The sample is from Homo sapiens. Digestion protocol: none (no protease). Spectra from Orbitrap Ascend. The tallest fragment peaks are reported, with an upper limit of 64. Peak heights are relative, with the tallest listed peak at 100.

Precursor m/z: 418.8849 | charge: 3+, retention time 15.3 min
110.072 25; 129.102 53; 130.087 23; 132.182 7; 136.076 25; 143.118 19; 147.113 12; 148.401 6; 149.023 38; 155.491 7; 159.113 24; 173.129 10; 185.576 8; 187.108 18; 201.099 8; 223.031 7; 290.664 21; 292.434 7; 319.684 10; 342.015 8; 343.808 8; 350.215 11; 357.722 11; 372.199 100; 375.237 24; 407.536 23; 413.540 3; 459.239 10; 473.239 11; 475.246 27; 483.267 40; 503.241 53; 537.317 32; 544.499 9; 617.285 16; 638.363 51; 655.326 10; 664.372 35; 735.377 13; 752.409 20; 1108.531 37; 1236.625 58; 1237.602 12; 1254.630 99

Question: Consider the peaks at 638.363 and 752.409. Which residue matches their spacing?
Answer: The gap is 114.046, which matches asparagine (N), residue mass 114.043.

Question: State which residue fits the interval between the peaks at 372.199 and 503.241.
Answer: Taking the difference yields 131.042, in agreement with methionine (M), residue mass 131.040.

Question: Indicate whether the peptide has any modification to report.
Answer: No, none to report.

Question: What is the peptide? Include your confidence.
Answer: RSAGMNTARYK [firm, 99%]

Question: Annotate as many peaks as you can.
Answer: 372.199 is b4; 129.102 is y1-H2O; 503.241 is b5; 638.363 is y5; 1108.531 is b10; 537.317 is y4; 475.246 is a5; 136.076 is Y immonium; 130.087 is y1-NH3; 752.409 is y6; 617.285 is b6; 735.377 is y6-NH3; 147.113 is y1; 473.239 is b9^2+; 319.684 is y5^2+

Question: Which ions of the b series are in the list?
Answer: b4, b5, b6, b9 and b10.

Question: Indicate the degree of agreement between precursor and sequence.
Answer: The calculated value is m/z 418.8839, and the resulting error is +2.4 ppm.